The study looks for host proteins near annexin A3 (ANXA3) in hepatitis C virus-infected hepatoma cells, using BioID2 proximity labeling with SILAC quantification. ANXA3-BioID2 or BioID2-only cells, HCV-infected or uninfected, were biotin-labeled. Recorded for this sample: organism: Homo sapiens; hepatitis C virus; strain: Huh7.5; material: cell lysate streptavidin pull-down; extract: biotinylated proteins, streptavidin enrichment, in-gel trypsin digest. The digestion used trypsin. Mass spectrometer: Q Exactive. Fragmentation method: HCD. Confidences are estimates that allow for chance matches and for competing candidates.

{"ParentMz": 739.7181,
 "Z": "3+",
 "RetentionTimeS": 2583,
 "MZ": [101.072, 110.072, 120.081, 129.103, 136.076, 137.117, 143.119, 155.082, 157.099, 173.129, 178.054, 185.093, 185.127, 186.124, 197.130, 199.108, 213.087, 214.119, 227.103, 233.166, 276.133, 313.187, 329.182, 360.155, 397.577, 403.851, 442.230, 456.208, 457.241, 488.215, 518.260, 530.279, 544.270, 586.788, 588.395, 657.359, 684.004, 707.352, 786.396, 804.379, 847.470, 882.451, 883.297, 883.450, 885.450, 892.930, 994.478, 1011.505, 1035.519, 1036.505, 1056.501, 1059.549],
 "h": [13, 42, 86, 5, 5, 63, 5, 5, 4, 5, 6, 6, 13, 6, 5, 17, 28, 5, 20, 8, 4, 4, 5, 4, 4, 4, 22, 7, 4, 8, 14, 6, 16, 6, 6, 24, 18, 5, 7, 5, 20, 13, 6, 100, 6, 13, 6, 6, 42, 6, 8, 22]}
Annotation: 101.072 is imm. Q | 120.081 is imm. F | 129.103 is a2+ | 157.099 is b2+ | 185.093 is internal-DP-CO | 185.127 is y1+ | 197.130 is internal-PV | 199.108 is internal-PE-CO | 213.087 is internal-DP | 227.103 is internal-PE | 276.133 is internal-FQ | 329.182 is y3+ | 360.155 is internal-PDF | 442.230 is y9++ | 456.208 is internal-PVGSD | 457.241 is y5+ | 488.215 is internal-PDFQ | 530.279 is b11++ | 544.270 is y6+ | 588.395 is b6+ | 657.359 is y7+ | 707.352 is b14-H2O++ | 786.396 is y8+ | 847.470 is b9+ | 883.450 is y9+ | 994.478 is y10-NH3+ | 1011.505 is y10+ | 1059.549 is b11+
Possible peptides:
- VGVK[Label:13C(6)15N(2)]PVGSDPDFQPELSGAGSR[Label:13C(6)15N(4)] (confidence 99%)
PTMs: a heavy SILAC label on K4 and a heavy SILAC label on R22
Elemental formula: C83[13C]12H151N21[15N]6O33
Calculated monoisotopic mass: 2216.1192 Da